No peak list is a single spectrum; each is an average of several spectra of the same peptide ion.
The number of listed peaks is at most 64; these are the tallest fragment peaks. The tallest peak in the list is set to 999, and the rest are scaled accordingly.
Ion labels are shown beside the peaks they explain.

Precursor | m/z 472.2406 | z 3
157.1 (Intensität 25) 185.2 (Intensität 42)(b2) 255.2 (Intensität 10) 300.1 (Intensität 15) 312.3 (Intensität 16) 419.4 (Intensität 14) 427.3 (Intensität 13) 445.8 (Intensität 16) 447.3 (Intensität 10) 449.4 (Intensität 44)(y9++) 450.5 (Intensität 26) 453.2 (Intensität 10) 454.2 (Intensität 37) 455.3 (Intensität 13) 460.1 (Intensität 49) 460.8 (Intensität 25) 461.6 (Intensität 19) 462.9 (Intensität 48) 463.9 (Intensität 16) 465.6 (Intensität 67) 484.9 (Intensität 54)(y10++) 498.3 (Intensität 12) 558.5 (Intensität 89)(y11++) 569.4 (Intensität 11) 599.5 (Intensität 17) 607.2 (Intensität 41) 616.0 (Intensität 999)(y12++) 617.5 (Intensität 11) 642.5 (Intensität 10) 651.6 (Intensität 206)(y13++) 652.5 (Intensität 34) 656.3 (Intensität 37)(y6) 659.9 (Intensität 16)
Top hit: LADFAAAVSAADHR - 99%
Elemental formula: C61H95N19O20; Intensity explained: 72%; Bonds covered: 6 of 13; Order not shown by the fragments: A6-V8, S9-R14

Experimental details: Sampled organism(s): Schizosaccharomyces pombe. Fragmentation: CID. Low-resolution MS/MS; allow 0.5 m/z on fragment masses.